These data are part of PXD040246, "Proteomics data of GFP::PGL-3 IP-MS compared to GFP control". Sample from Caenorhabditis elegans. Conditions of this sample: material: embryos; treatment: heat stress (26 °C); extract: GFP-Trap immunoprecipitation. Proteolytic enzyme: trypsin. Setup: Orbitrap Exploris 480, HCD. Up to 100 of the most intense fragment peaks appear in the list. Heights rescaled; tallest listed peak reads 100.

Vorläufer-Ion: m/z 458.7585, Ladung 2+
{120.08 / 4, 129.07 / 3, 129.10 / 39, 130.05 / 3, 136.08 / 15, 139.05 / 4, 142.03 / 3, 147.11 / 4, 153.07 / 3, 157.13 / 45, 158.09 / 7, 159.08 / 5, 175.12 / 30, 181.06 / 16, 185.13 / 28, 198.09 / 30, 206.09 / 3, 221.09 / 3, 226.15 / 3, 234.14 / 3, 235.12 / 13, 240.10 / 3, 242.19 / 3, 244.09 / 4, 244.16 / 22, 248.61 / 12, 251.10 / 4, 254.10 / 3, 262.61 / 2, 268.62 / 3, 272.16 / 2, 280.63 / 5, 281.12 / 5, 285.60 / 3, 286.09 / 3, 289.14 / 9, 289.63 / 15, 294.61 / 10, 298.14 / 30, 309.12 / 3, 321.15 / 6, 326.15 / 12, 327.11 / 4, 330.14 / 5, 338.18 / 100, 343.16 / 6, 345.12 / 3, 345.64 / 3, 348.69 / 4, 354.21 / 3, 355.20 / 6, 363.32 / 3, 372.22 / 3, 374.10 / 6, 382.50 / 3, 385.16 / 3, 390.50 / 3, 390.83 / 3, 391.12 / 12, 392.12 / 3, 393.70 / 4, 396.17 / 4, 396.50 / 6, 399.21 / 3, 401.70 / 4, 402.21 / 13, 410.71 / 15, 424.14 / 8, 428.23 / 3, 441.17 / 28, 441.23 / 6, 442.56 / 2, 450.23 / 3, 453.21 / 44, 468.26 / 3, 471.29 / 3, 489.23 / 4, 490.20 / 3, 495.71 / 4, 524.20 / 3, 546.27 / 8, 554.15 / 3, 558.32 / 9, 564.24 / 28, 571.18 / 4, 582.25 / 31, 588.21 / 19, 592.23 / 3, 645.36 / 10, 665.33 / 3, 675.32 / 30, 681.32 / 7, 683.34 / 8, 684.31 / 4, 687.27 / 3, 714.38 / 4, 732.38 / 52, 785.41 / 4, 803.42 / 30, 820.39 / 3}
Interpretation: LASSSVQPK [0.99]
Modifications: none | Theoretical neutral mass: 915.5025 Da | Mass error: -0.1 ppm | Share of listed intensity explained: 28% | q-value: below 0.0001 | Protein match: MIF4G domain-containing protein (ifg-1, A0A486WX07) | Position in protein: 838-846 | Observed mass: 915.502 Da | Residues whose order the peaks leave open: none
Fragment matches: 129.10 y1-H2O, 147.11 y1, 157.13 a2, 185.13 b2, 226.15 y2-H2O, 244.16 y2, 272.16 b3, 354.21 y3-H2O, 355.20 y3-NH3, 372.22 y3, 393.70 y8-NH3 2+, 402.21 y8 2+, 471.29 y4, 558.32 y5, 645.36 y6, 714.38 y7-H2O, 732.38 y7, 785.41 y8-H2O, 803.42 y8